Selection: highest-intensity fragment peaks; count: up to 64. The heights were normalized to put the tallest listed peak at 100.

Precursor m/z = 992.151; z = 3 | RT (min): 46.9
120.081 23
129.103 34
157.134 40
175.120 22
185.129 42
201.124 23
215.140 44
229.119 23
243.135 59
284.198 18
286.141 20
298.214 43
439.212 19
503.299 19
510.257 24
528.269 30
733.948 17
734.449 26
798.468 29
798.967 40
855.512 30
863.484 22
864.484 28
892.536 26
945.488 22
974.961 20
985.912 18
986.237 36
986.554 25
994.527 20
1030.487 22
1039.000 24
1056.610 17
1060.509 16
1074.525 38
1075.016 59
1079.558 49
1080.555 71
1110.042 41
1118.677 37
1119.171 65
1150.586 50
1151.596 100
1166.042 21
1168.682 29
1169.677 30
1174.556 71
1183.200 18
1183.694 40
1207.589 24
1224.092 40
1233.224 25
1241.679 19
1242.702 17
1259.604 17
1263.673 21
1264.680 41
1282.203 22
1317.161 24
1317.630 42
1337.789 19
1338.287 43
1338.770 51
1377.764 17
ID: ELVDAVEAAQQNWEALFDKQAEEGGAR - high
PTMs: none; Formula: C128H196N36O46; Monoisotopic mass: 2973.4104 Da; Explained intensity: 28%; Bond coverage: 12 of 26; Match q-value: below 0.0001
Peak labels: 175.120: y1; 945.488: y9; 1060.509: y10; 1207.589: y11; 974.961: y17++; 1039.000: y18++; 1074.525: y19++; 1110.042: y20++; 1174.556: y21++; 1224.092: y22++; 1259.604: y23++; 243.135: b2; 528.269: b5; 1030.487: y18-NH3++; 1166.042: y21-NH3++; 510.257: b5-H2O; 215.140: a2; 286.141: internal-VDA; 120.081: imm. F
Probable second peptide in the scan: AIILEIERQTGKLELIASENFVSAAVR (3+), giving 185.129: b2; 298.214: b3; 503.299: y5; 863.484: y8; 1079.558: y10; 1150.586: y11; 1263.673: y12

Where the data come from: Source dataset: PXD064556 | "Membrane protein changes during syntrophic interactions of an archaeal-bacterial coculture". Species listed for the study: Nitratidesulfovibrio vulgaris str. Hildenborough and Methanococcus maripaludis S2. The proteins had been digested by trypsin. Fragment spectra were generated by HCD and measured on Orbitrap Exploris 480.